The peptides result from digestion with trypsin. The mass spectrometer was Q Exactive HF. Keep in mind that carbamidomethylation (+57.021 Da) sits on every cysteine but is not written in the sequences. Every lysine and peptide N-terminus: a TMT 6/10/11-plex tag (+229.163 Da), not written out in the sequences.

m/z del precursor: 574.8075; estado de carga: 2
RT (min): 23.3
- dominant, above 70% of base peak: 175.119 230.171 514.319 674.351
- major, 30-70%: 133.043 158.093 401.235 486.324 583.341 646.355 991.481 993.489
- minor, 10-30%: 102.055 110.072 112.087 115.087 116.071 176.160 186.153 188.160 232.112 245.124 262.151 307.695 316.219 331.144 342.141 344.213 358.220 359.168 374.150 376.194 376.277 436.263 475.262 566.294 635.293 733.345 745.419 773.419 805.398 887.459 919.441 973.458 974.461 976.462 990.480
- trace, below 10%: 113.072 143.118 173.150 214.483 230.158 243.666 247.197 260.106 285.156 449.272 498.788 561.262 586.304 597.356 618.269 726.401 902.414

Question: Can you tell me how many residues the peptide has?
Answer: 8 residues.

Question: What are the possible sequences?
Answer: NGLCVNSR
Confidence: 0.99

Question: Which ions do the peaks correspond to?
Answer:
175.12: y1 +R
262.15: y2 +S
376.19: y3 +N
475.26: y4 +V
635.29: y5 +C
805.40: y7 +GL
344.21: b1 +N
401.24: b2 +G
514.32: b3 +L
674.35: b4 +C
773.42: b5 +V
887.46: b6 +N
158.09: y1-17
245.12: y2-17
359.17: y3-17
618.27: y5-17
316.22: a1
486.32: a3
646.36: a4
745.42: a5
566.29: prec-17^2
232.11: int. CV-28
260.11: int. CV
331.14: int. GLC
374.15: int. CVN
112.09: Imm-R-17
133.04: Imm-C(cam)
230.17: cleaved tag

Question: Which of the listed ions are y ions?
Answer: y1, y2, y3, y4, y5 and y7.

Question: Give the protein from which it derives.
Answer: Fibrillin-1 (Fbn1, Q61554), residues 925 to 932.